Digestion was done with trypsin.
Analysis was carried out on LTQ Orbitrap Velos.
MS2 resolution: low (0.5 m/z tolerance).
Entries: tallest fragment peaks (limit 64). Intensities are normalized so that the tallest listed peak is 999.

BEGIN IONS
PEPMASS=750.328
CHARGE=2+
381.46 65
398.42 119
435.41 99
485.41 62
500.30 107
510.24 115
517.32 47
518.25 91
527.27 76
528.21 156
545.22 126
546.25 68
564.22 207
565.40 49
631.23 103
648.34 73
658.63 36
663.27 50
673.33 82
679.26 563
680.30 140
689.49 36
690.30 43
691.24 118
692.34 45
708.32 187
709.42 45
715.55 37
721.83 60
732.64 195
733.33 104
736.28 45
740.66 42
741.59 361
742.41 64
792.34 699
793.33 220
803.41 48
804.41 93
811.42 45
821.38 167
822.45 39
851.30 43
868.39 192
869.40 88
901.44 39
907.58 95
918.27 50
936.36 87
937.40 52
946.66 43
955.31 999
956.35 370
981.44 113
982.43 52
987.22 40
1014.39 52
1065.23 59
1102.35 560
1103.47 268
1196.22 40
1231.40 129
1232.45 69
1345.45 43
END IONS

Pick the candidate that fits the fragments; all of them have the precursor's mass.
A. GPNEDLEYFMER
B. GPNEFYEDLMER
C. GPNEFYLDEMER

Answer: C, GPNEFYLDEMER.

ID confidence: 99%
Fragment assignments: 564.22 y4 | 679.26 y5 | 792.34 y6 | 955.31 y7 | 1102.35 y8 | 1231.40 y9 | 673.33 y10++ | 721.83 y11++ | 545.22 b5 | 708.32 b6 | 821.38 b7 | 936.36 b8 | 527.27 b5-H2O | 528.21 b5-NH3 | 690.30 b6-H2O | 691.24 b6-NH3 | 803.41 b7-H2O | 804.41 b7-NH3 | 517.32 a5 | 741.59 p-H2O++ | 565.40 y4 isotope | 680.30 y5 isotope | 692.34 b6-NH3 isotope | 709.42 b6 isotope | 793.33 y6 isotope | 822.45 b7 isotope | 956.35 y7 isotope | 1103.47 y8 isotope | 1232.45 y9 isotope